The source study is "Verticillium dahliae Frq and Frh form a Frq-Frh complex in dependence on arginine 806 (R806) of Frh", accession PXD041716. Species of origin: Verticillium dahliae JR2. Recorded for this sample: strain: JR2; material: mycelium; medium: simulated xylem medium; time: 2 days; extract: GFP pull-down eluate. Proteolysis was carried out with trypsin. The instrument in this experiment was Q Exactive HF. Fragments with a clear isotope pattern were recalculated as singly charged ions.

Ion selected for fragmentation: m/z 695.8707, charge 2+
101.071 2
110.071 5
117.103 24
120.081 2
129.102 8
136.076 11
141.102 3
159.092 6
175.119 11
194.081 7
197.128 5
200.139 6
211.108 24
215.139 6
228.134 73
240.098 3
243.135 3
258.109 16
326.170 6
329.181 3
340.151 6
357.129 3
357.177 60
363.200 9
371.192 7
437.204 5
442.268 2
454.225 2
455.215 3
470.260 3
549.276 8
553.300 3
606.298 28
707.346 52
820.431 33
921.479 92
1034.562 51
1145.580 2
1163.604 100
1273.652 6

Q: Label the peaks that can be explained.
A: y1 = 175.12, y3 = 363.20, y4 = 549.28, y5 = 606.30, y6 = 707.35, y7 = 820.43, y8 = 921.48, y9 = 1034.56, y10 = 1163.60, b2 = 228.13, b3 = 357.18, b4 = 470.26, y11-H2O = 1273.65, b2-NH3 = 211.11, b3-NH3 = 340.15, b5-H2O = 553.30, a2 = 200.14, a3 = 329.18, a4 = 442.27, int(IT-H2O) = 197.13, int(IT) = 215.14, int(QE-H2O) = 240.10, int(EI) = 243.14, int(QE) = 258.11, int(QEI) = 371.19, imm(Q) = 101.07, imm(W) = 159.09

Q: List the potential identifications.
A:
1) VQEITITGWSTR	0.99